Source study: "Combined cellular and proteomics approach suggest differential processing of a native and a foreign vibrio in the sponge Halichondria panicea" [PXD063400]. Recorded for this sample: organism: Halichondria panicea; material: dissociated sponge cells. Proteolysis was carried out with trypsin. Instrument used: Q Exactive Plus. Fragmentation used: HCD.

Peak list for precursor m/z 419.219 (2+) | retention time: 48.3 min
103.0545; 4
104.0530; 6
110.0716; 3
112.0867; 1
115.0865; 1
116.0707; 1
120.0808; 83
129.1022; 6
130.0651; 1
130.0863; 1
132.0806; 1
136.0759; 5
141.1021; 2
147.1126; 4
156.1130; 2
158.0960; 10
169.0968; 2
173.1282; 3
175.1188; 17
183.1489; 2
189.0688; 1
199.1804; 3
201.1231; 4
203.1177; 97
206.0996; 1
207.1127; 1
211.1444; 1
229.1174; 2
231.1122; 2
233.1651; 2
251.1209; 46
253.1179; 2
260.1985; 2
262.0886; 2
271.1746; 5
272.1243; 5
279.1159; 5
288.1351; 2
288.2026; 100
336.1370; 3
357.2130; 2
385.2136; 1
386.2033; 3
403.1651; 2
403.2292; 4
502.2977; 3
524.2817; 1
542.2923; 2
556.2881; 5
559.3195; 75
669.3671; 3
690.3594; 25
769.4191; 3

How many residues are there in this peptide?
Peptide length = 7 residues.

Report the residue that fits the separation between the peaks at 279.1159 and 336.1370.
A difference of 57.0211 is observed; it matches glycine (G), residue mass 57.0215.

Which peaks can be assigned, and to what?
175.12 y(1) +R, 288.20 y(2) +I, 403.23 y(3) +D, 502.30 y(4) +V, 559.32 y(5) +G, 690.36 y(6) +M, 279.12 b(2) +FM, 336.14 b(3) +G, 271.17 y(2)-NH3, 386.20 y(3)-NH3, 542.29 y(5)-NH3, 251.12 a(2), 189.07 internal MG, 201.12 internal DI-CO, 229.12 internal DI, 272.12 internal GVD, 288.14 internal MGV, 403.17 internal MGVD, 104.05 M immonium, 112.09 R-NH3 immonium, 120.08 F immonium

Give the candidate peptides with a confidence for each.
1. FMGVDIR: secure

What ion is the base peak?
That peak, m/z 288.2026, is y(2): the last 2 residues (IR), charge 1+.

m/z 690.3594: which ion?
Ion: y(6). m/z: 690.3594. Corresponds to the last 6 residues (MGVDIR), charge 1+.

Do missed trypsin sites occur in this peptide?
None present.

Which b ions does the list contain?
b2 and b3.